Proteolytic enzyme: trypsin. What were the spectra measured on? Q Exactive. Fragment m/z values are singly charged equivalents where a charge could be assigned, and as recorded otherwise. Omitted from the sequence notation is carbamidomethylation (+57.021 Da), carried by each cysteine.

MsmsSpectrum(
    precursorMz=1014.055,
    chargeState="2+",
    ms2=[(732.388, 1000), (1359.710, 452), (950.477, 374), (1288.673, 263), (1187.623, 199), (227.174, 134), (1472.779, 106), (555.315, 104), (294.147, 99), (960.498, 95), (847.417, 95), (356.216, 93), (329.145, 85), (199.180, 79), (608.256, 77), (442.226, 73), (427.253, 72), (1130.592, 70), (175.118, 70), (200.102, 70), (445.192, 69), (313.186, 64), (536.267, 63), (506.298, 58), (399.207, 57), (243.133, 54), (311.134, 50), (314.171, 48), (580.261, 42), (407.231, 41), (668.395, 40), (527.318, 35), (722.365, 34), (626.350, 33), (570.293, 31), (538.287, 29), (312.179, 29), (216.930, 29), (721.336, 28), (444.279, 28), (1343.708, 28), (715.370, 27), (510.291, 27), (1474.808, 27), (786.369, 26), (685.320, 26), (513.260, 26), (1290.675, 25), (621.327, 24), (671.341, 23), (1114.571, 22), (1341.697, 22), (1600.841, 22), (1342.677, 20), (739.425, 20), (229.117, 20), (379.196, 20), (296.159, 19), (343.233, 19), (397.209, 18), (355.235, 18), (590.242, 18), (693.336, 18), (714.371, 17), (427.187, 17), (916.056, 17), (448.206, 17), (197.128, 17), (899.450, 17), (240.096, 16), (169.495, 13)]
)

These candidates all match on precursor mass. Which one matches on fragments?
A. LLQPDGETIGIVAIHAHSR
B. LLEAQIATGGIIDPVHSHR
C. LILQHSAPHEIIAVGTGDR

Option B. Ion matches (b and y): 4 for A, 19 for B and 2 for C.

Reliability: almost certain
Assigned peaks:
175.118 y1
197.128 internal PV
199.180 a2
200.102 internal AQ
227.174 b2
229.117 internal ID
243.133 internal LE
296.159 internal LEA-H2O
311.134 internal EAQ-H2O
312.179 y2
313.186 internal AQI
314.171 internal LEA
329.145 internal EAQ
356.216 b3
399.207 y3
427.253 b4
442.226 internal LEAQ
527.318 a5
536.267 y4
538.287 b5-NH3
555.315 b5
668.395 b6
714.371 y6-H2O
715.370 y6-NH3
732.388 y6
739.425 b7
847.417 y7
960.498 y8
1130.592 y10
1187.623 y11
1288.673 y12
1341.697 y13-H2O
1342.677 y13-NH3
1359.710 y13
1472.779 y14
1474.808 b15-NH3
1600.841 y15